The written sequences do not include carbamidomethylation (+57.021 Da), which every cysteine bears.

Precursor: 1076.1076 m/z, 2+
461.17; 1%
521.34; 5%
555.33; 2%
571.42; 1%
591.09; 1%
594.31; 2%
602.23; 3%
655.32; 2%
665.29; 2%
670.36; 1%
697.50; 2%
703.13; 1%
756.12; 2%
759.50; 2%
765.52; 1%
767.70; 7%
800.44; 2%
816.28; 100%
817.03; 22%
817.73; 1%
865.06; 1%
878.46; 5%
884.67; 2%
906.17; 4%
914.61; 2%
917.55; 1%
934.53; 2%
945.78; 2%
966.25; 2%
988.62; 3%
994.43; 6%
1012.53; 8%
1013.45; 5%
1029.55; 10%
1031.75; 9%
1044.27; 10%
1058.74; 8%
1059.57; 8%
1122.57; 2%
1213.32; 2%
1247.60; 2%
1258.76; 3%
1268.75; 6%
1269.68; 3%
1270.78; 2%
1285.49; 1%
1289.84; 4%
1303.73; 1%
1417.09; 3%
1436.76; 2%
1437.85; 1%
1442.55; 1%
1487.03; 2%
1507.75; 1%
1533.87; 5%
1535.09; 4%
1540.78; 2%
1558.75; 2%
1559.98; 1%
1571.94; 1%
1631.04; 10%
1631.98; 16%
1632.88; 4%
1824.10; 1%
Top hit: [Delta:H(2)C(2)]-AAPLAAPPPAPAAPPAVAPPAGPR, probability 35%
Precursor neutral mass: 2150.201 Da
Ion assignments:
- y6, 594.31
- y7, 665.29
- y11, 1029.55
- y14, 1268.75
- y17, 1533.87
- y17 2+, 767.70
- y18, 1631.04
- y18 2+, 816.28
- b6, 521.34
- b13, 1122.57
- y11-NH3, 1012.53
- y11-NH3 isotope, 1013.45
- y14 isotope, 1269.68

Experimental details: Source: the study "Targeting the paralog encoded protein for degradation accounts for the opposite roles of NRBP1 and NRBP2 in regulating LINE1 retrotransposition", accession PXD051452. organism=Homo sapiens. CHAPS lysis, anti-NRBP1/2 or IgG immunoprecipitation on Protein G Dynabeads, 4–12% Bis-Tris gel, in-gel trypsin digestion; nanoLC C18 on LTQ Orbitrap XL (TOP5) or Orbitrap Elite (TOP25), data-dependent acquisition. The sample: strain: MCF-7; material: cells; extract: immunoprecipitate, in-gel trypsin digest. Proteolysis was carried out with trypsin. Expect fragment mass errors of up to 0.5 m/z.